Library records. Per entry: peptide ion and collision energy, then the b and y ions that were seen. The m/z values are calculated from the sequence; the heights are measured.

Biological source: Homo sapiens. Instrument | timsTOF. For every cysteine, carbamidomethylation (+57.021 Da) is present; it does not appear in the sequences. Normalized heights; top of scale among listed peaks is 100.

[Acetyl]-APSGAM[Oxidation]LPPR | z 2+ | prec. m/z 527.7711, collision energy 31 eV
369.22 | 88% "y3" / 482.31 | 100% "y4" / 573.23 | 82% "b6" / 629.34 | 56% "y5" / 757.40 | 66% "y7" / 783.37 | 88% "b8"

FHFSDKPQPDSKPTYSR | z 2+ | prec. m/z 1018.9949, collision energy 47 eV
285.13 | 57% "b2" / 432.20 | 43% "b3" / 519.24 | 46% "b4" / 762.36 | 58% "b6" / 838.44 | 25% "y7" / 987.47 | 44% "b8" / 1050.52 | 16% "y9" / 1275.63 | 100% "y11"

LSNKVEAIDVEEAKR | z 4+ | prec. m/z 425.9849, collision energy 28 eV
303.21 | 56% "y2" / 316.67 | 68% "y5++" / 374.25 | 43% "y3" / 503.29 | 100% "y4" / 632.34 | 94% "y5" / 671.37 | 32% "b6" / 731.40 | 35% "y6" / 846.43 | 14% "y7" /
855.49 | 25% "b8" / 959.52 | 22% "y8" / 1159.60 | 22% "y10"

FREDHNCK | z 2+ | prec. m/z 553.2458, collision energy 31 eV
307.14 | 100% "y2" / 548.25 | 7% "b4" / 558.25 | 38% "y4" / 685.31 | 53% "b5" / 799.35 | 84% "b6" / 802.31 | 45% "y6" / 958.42 | 22% "y7" / 959.38 | 21% "b7"

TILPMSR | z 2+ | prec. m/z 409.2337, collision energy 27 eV
262.15 | 50% "y2" / 393.19 | 45% "y3" / 490.24 | 100% "y4" / 603.33 | 68% "y5" / 716.41 | 26% "y6"

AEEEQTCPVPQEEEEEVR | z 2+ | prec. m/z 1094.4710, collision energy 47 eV
201.09 | 89% "b2" / 330.13 | 100% "b3" / 587.23 | 53% "b5" / 661.32 | 58% "y5" / 688.28 | 72% "b6" / 848.31 | 50% "b7" / 919.40 | 46% "y7" / 1044.43 | 72% "b9" /
1047.46 | 45% "y8" / 1144.51 | 38% "y9" / 1340.63 | 11% "y11" / 1500.66 | 31% "y12" / 1527.63 | 48% "b13"

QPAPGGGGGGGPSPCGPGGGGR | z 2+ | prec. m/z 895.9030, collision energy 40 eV
394.21 | 61% "b4" / 557.28 | 56% "y7" / 679.32 | 100% "b9" / 717.31 | 44% "y8" / 814.36 | 48% "y9" / 998.45 | 39% "y11" / 1112.49 | 20% "y13" / 1169.51 | 40% "y14" /
1226.53 | 47% "y15" / 1283.55 | 26% "y16" / 1565.69 | 43% "y20"

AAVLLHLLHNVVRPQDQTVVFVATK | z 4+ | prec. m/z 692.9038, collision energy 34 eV
242.15 | 29% "b3" / 355.23 | 70% "b4" / 418.27 | 33% "y4" / 468.32 | 100% "b5" / 541.83 | 97% "b10++" / 565.33 | 37% "y5" / 591.36 | 37% "b11++" / 605.38 | 30% "b6" /
664.40 | 58% "y6" / 718.46 | 38% "b7" / 744.91 | 42% "y13++" / 763.47 | 19% "y7" / 794.45 | 54% "y14++" / 831.55 | 18% "b8" / 843.98 | 54% "y15++" / 864.52 | 54% "y8" /
901.00 | 60% "y16++" / 953.04 | 45% "b17++" / 969.53 | 63% "y17++" / 1003.57 | 38% "b18++" / 1026.07 | 31% "y18++" / 1053.10 | 62% "b19++" / 1102.64 | 37% "b20++" / 1107.60 | 26% "y10" /
1151.14 | 51% "y20++"

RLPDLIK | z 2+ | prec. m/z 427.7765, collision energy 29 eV
270.19 | 7% "b2" / 367.25 | 4% "b3" / 482.27 | 100% "b4" / 585.36 | 7% "y5" / 595.36 | 26% "b5" / 708.44 | 9% "b6"

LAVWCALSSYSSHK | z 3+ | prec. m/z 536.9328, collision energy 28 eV
458.24 | 86% "y4" / 621.30 | 46% "y5" / 663.30 | 91% "y11++" / 708.33 | 57% "y6" / 795.36 | 100% "y7" / 979.48 | 31% "y9"

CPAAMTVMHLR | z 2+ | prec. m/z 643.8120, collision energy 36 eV
288.20 | 43% "y2" / 329.13 | 39% "b3" / 400.16 | 60% "b4" / 425.26 | 88% "y3" / 531.21 | 14% "b5" / 556.30 | 38% "y4" / 655.37 | 100% "y5" / 731.32 | 9% "b7" /
756.42 | 57% "y6" / 862.36 | 17% "b8" / 887.46 | 64% "y7" / 958.50 | 29% "y8" / 999.42 | 23% "b9" / 1029.53 | 49% "y9" / 1126.59 | 14% "y10"

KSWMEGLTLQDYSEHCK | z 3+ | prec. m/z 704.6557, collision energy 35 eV
307.14 | 8% "y2" / 360.16 | 18% "b6++" / 402.21 | 18% "b3" / 412.17 | 32% "y6++" / 444.20 | 18% "y3" / 467.23 | 48% "b8++" / 523.77 | 17% "b9++" / 533.25 | 3% "b4" /
533.72 | 37% "y8++" / 573.24 | 35% "y4" / 590.26 | 24% "y9++" / 640.78 | 31% "y10++" / 660.28 | 63% "y5" / 662.30 | 100% "b5" / 719.32 | 27% "b6" / 725.84 | 23% "y12++" /
726.85 | 29% "b12++" / 790.36 | 23% "y13++" / 823.34 | 44% "y6" / 832.40 | 53% "b7" / 855.88 | 8% "y14++" / 933.45 | 43% "b8" / 938.37 | 27% "y7" / 948.92 | 25% "y15++" /
983.43 | 35% "b16++" / 992.43 | 27% "y16++" / 1046.53 | 7% "b9" / 1066.43 | 27% "y8" / 1179.51 | 20% "y9" / 1280.56 | 16% "y10" / 1289.62 | 21% "b11"